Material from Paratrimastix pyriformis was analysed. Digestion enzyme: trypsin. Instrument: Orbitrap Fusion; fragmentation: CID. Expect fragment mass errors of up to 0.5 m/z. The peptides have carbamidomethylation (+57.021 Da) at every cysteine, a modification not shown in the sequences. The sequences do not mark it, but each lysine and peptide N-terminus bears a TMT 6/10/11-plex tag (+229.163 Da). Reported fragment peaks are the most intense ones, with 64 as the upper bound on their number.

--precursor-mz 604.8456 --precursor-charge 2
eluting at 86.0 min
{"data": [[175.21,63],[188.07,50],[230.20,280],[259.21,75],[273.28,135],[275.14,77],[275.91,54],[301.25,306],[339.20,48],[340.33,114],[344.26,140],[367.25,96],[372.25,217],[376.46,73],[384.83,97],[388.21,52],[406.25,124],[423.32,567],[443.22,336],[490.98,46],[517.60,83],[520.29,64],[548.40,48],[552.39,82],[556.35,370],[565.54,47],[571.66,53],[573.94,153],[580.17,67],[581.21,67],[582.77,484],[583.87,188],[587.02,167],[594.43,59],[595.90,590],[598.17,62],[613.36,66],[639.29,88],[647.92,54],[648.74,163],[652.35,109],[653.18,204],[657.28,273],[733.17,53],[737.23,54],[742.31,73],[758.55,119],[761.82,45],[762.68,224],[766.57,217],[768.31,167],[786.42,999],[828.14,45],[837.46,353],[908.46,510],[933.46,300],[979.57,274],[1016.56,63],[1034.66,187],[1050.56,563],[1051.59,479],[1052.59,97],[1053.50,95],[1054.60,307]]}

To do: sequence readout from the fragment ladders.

Precursor neutral mass is 1207.677 Da (m/z 604.8456, charge state 2+).

From the C-terminus, the y series, with water plus one proton (19.018) as its origin:
y1 175.21: +156.19 = R
y3 423.32: +248.11 = possibly F + T, or M(+15.99) + T (order not shown)
y4 552.39: +129.07 = E
y5 653.18: +100.79 = T
y7 837.46: +184.28 = possibly A + L/I, or P + S (order not shown)
y8 908.46: +71.00 = A
From the final y ion to the full peptide (MH+): 300.22 = A with the terminal +229.16

b ladder from the N-terminus, baseline proton = 1.007:
b1 301.25: +300.24 = A with the terminal +229.16
b2 372.25: +71.00 = A
b3 443.22: +70.97 = A
b4 556.35: +113.13 = L/I
b5 657.28: +100.93 = T
b6 786.42: +129.14 = E
b7 933.46: +147.04 = F
b8 1034.66: +101.20 = T
From the last b ion up to MH+ less water: 156.01 = R

The matched peptide reads AAALTEFTR and has a calculated mass of 1207.676 Da. These steps cannot tell L from I.

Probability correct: 99%
Peak labels:
b6+	786.42
precursor-H2O++	595.90
y3+	423.32
y8+	908.46
b4+	556.35
y7+	837.46
b3+	443.22
b1+	301.25
b7+	933.46
b5+	657.28
b2+	372.25
y5+	653.18
b8+	1034.66
a2+	344.26
a1+	273.28
y3-NH3+	406.25
b5-H2O+	639.29
y4+	552.39
y2-NH3+	259.21
y1+	175.21
b8-H2O+	1016.56